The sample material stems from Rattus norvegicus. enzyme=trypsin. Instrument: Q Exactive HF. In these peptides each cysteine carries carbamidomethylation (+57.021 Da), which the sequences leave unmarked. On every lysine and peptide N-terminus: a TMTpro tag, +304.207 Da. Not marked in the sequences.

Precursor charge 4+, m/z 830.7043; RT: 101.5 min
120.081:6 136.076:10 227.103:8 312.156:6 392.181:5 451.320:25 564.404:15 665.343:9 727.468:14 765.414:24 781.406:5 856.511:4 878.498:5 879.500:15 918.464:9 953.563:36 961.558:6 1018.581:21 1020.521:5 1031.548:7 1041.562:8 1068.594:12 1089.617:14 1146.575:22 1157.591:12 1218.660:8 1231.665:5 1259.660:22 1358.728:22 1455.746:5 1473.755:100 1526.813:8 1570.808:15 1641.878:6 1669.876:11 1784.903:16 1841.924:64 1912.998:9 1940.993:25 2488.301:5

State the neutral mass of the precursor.
3318.788 Da, the result of (m/z minus 1.00728) times 4.

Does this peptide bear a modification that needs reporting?
No.

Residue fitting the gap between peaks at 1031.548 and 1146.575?
The difference is 115.027, which corresponds to aspartate (D), residue mass 115.027.

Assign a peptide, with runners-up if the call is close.
DFVDHIDLVDPVDGVVLVDPEYLK
Confidence: very strong
Alternative assignments: none

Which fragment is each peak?
- 120.08: imm(F)
- 136.08: imm(Y)
- 227.10: internal-PE
- 312.16: internal-VDP
- 451.32: y1
- 564.40: y2
- 727.47: y3
- 781.41: b4
- 856.51: y4
- 918.46: b5
- 953.56: y5
- 1031.55: b6
- 1068.59: y6
- 1146.58: b7
- 1231.67: a8
- 1259.66: b8
- 1358.73: b9
- 1455.75: b10-H2O
- 1473.76: b10
- 1570.81: b11
- 1641.88: a12
- 1669.88: b12
- 1784.90: b13
- 1841.92: b14
- 1913.00: a15
- 1940.99: b15